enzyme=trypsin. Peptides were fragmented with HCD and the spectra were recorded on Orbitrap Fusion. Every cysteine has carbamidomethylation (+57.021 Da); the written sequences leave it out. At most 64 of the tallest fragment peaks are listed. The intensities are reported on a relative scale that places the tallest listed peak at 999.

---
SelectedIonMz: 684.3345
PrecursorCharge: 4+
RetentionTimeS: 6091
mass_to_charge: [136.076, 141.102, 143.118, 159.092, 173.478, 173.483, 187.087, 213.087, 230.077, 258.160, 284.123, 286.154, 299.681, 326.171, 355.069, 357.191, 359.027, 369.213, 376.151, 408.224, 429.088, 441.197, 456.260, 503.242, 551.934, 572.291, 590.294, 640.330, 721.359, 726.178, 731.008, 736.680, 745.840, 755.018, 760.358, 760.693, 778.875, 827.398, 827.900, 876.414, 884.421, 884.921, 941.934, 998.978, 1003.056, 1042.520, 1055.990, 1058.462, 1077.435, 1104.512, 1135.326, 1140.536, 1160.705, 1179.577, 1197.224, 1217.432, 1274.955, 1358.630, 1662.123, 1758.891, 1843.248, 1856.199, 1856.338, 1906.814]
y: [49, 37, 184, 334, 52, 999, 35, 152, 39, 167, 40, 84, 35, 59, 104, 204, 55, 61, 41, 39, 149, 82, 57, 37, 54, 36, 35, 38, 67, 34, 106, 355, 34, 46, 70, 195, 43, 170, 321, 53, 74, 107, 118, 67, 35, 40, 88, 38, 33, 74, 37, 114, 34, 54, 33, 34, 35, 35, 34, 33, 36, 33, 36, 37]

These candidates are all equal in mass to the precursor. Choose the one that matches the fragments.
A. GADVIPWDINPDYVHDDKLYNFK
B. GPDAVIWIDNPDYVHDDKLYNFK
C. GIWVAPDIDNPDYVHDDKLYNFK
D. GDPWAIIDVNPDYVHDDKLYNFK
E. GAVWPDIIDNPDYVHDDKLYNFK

C.

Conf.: 0.99
Peak annotations:
136.076	immonium Y
143.118	a2
159.092	immonium W
284.123	int APD
326.171	int PDI
357.191	b3
376.151	int PDY
408.224	y3
441.197	int PDID
456.260	b4
551.934	y13^3+
590.294	y9^2+
721.359	y11^2+
736.680	y18^3+
760.358	y19^3+
778.875	y12^2+
827.398	y13^2+
827.900	y13^2+ isotope
884.421	y14^2+
884.921	y14^2+ isotope
941.934	y15^2+
1042.520	y8
1055.990	y17^2+
1104.512	y18^2+
1179.577	y9